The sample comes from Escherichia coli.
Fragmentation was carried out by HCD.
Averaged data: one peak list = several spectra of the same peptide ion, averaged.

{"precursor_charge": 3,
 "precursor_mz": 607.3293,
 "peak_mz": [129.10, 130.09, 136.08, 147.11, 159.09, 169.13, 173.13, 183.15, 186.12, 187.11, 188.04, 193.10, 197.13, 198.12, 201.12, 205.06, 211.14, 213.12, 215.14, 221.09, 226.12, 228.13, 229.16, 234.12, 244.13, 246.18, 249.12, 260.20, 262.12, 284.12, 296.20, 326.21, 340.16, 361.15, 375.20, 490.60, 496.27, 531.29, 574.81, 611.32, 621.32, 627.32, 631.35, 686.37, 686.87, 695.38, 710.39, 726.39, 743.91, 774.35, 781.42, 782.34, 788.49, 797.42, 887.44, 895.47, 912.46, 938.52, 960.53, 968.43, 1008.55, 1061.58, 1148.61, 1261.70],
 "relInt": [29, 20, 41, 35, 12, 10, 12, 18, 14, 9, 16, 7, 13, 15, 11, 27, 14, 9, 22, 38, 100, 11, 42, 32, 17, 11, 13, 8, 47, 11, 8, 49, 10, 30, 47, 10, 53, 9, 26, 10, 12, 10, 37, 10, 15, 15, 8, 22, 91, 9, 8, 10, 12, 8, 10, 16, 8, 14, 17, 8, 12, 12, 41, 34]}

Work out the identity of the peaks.
147.11 = y1, 246.18 = y2, 788.49 = y7, 960.53 = y9, 1061.58 = y10, 531.29 = y10 2+, 1148.61 = y11, 574.81 = y11 2+, 1261.70 = y12, 631.35 = y12 2+, 695.38 = y13 2+, 743.91 = y14 2+, 496.27 = y14 3+, 221.09 = b2, 129.10 = y1-H2O, 130.09 = y1-NH3, 229.16 = y2-NH3, 686.37 = y13-H2O 2+, 686.87 = y13-NH3 2+, 193.10 = a2, 136.08 = imm. Y

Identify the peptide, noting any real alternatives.
YGIPQISTGDMLRAAVK
Conf.: 99%